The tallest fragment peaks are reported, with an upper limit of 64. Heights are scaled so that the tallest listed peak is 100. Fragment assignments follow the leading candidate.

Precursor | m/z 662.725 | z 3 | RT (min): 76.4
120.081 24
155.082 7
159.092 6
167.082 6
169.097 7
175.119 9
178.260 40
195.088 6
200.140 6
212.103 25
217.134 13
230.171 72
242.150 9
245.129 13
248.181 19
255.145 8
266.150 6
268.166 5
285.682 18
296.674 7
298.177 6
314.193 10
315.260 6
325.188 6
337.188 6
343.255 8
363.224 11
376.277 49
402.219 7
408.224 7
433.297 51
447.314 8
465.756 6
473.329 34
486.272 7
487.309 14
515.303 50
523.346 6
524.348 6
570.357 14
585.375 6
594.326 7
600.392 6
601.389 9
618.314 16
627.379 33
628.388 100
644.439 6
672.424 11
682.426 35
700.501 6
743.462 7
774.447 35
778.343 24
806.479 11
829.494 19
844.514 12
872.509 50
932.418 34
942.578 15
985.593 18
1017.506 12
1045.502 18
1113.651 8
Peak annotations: 376.277 y1; 433.297 y2; 570.357 y3; 285.682 y3^2; 627.379 y4; 314.193 y4^2; 774.447 y5; 402.219 b2; 515.303 b3; 628.388 b4; 872.509 b6; 985.593 b7; 1113.651 b8; 487.309 a3; 600.392 a4; 844.514 a6; 195.088 internal GH; 217.134 internal PF-CO; 242.150 internal LQ; 245.129 internal PF; 486.272 internal PFLQ; 120.081 immonium F; 230.171 tag ion
Best candidate: [TMT6plex]-DGIIPFLQVFGHGK[TMT6plex]
How sure: 99%
Other possibilities: nothing close
PTMs: a TMT 6/10/11-plex tag on the N-terminus and a TMT 6/10/11-plex tag on K14 | Share of listed intensity explained: 56% | Backbone bonds with an ion: 11 of 13 | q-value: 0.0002 | Precursor neutral mass: 1985.153 Da

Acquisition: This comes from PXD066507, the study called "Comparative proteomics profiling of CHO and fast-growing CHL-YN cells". Sample organism: Cricetulus griseus. The proteins were cleaved with trypsin. Mass spectrometer: Orbitrap Fusion Lumos. Fragmentation method: HCD.